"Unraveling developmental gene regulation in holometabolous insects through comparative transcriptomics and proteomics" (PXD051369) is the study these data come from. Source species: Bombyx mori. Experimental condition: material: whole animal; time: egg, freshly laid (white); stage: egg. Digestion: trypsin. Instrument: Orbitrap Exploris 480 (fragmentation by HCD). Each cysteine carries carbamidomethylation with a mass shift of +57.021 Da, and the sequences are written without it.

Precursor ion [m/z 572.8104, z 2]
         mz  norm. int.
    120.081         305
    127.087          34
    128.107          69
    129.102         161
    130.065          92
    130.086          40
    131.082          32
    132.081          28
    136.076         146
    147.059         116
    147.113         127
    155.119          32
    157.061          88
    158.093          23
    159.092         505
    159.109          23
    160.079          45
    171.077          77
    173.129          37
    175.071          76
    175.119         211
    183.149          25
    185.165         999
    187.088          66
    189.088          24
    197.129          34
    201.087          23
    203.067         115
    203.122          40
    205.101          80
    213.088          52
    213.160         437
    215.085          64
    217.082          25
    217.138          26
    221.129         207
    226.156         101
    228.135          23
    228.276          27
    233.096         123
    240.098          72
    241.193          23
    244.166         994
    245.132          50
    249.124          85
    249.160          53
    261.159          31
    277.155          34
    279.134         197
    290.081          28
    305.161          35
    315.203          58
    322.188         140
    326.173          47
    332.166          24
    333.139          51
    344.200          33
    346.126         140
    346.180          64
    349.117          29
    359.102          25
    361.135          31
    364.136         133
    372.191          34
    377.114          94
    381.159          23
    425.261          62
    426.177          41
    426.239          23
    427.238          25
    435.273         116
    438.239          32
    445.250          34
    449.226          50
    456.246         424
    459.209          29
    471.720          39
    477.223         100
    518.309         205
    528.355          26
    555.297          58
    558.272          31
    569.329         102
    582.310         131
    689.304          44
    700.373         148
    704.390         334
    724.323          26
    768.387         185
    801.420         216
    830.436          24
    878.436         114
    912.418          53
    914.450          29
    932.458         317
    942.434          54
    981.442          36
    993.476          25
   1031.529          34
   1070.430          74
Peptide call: LVMTMLPDPK
Confidence: 99%
Lower-ranked matches: none in contention
PTMs: none
Formula: C51H89N11O14S2
Calculated monoisotopic mass: 1143.6032 Da
Bond coverage: 8 of 9
Measured neutral mass: 1143.606 Da
Residues whose order the peaks leave open: P7-D8
Peak assignments: 185.165: a2, 244.166: y2, 213.160: b2, 456.246: y4, 932.458: y8, 801.420: y7, 129.102: y1-H2O, 700.373: y6, 346.126: internal-MTM-H2O, 364.136: internal-MTM, 147.113: y1, 569.329: y5, 226.156: y2-H2O, 477.223: internal-MTML, 346.180: internal-TML, 326.173: internal-LPD, 130.086: y1-NH3, 1031.529: y9, 445.250: b4, 344.200: b3, 438.239: y4-H2O, 914.450: y8-H2O, 427.238: b4-H2O, 332.166: internal-VMT